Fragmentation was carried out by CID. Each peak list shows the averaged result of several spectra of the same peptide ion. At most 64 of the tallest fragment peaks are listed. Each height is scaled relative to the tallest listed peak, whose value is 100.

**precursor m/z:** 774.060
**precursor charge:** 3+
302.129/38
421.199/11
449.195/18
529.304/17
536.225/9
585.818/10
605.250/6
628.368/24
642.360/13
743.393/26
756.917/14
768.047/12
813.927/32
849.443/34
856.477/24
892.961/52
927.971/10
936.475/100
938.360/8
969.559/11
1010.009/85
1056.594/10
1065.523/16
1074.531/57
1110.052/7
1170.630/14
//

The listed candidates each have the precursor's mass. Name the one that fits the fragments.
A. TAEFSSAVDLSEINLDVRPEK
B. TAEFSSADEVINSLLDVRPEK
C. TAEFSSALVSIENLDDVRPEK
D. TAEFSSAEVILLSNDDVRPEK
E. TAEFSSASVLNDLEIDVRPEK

Option: B; peptide: TAEFSSADEVINSLLDVRPEK. b and y ion matches: 14 for A, 20 for B, 13 for C, 13 for D and 14 for E.

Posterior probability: 0.99
Fragment matches:
936.48  y17(2+)
1010.01  y18(2+)
1074.53  y19(2+)
892.96  y16(2+)
302.13  b3
849.44  y15(2+)
813.93  y14(2+)
743.39  y6
628.37  y5
856.48  y7
449.20  b4
529.30  y4
1065.52  y19-H2O(2+)
1170.63  y10
642.36  y11(2+)
768.05  p-H2O(3+)
969.56  y8
421.20  a4
1056.59  y9
927.97  y17-NH3(2+)
585.82  y10(2+)
536.23  b5
938.36  b9
1110.05  y20(2+)
605.25  b6-H2O